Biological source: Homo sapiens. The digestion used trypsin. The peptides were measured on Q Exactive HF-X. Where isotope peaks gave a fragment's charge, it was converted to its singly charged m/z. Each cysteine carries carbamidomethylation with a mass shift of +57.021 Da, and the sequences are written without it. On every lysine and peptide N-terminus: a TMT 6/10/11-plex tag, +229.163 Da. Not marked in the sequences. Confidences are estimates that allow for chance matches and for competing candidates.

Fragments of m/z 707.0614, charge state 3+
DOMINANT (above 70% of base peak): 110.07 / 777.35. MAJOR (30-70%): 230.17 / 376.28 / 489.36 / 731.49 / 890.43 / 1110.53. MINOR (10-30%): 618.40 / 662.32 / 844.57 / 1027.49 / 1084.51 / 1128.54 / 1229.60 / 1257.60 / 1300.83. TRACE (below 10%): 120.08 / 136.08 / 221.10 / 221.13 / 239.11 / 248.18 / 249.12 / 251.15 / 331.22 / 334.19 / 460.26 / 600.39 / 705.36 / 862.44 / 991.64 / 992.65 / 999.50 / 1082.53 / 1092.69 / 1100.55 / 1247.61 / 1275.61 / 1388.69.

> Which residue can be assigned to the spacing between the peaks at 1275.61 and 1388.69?
A difference of 113.08 is observed; it matches leucine or isoleucine (L/I), residue mass 113.08.

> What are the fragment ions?
376.28 = y(1) +K, 489.36 = y(2) +I, 618.40 = y(3) +E, 731.49 = y(4) +L, 844.57 = y(5) +L, 991.64 = y(6) +F, 1092.69 = y(7) +T, 331.22 = b(1) +T, 460.26 = b(2) +E, 662.32 = b(4) +SD, 777.35 = b(5) +D, 890.43 = b(6) +L, 1027.49 = b(7) +H, 1128.54 = b(8) +T, 1275.61 = b(9) +F, 1388.69 = b(10) +L, 600.39 = y(3)-H2O, 1110.53 = b(8)-H2O, 1257.60 = b(9)-H2O, 862.44 = a(6), 999.50 = a(7), 1100.55 = a(8), 1247.61 = a(9), 221.10 = internal HT-H2O, 221.13 = internal TF-CO, 239.11 = internal HT, 249.12 = internal TF, 251.15 = internal LH, 110.07 = imm. H, 120.08 = imm. F, 230.17 = cleaved tag

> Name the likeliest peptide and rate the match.
TESDDLHTFLLEIK, 0.99

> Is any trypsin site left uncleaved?
Missed sites: 0.

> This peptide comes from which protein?
Nuclear pore complex protein Nup214 (NUP214, P35658), residues 742 to 755.

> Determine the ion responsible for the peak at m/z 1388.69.
The m/z 1388.69 peak is b(10), meaning the first 10 residues (TESDDLHTFL), charge 1+.